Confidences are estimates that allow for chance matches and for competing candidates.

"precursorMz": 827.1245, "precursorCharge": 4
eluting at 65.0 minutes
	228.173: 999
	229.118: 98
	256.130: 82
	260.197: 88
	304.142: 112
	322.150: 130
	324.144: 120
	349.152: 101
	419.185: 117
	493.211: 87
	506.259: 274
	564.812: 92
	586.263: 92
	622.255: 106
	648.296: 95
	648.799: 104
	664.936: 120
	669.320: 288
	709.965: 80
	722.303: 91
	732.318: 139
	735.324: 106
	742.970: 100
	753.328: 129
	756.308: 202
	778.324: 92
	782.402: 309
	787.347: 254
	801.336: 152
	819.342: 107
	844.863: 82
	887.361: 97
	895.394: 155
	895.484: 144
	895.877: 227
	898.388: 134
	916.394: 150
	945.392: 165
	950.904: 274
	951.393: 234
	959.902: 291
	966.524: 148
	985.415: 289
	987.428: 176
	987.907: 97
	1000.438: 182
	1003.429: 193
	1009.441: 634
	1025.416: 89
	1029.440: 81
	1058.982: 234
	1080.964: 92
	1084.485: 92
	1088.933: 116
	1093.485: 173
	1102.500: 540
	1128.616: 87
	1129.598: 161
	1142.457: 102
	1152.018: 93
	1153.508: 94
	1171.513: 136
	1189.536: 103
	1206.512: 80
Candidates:
1) SPHWGSTYSVSVVETDYDQYALLYSQGSK plus a potassium ion in place of a proton (+37.956 Da), site not determined (prob. 0.90)
Source protein: Prostaglandin-H2 D-isomerase (PTGDS, P41222)
Residues: 109-137
Measured neutral mass: 3304.469 Da
What each peak is: 506.259 (y5) | 669.320 (y6) | 782.402 (y7) | 895.484 (y8) | 966.524 (y9) | 1129.598 (y10) | 787.347 (y13^2) | 844.863 (y14^2) | 895.394 (y15^2) | 959.902 (y16^2) | 1009.441 (y17^2) | 1058.982 (y18^2) | 1152.018 (y20^2) | 322.150 (b3) | 753.328 (b7) | 916.394 (b8) | 1003.429 (b9) | 1102.500 (b10) | 1189.536 (b11) | 1088.933 (b19^2) | 950.904 (y16-H2O^2) | 951.393 (y16-NH3^2) | 1000.438 (y17-H2O^2) | 1093.485 (y19-H2O^2) | 304.142 (b3-H2O) | 735.324 (b7-H2O) | 898.388 (b8-H2O) | 985.415 (b9-H2O) | 493.211 (b9-H2O^2) | 1084.485 (b10-H2O) | 1171.513 (b11-H2O) | 586.263 (b11-H2O^2) | 229.118 (internal VE) | 324.144 (internal HW)

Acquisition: Source organism: Homo sapiens. The protease used was trypsin. Which fragmentation method? HCD.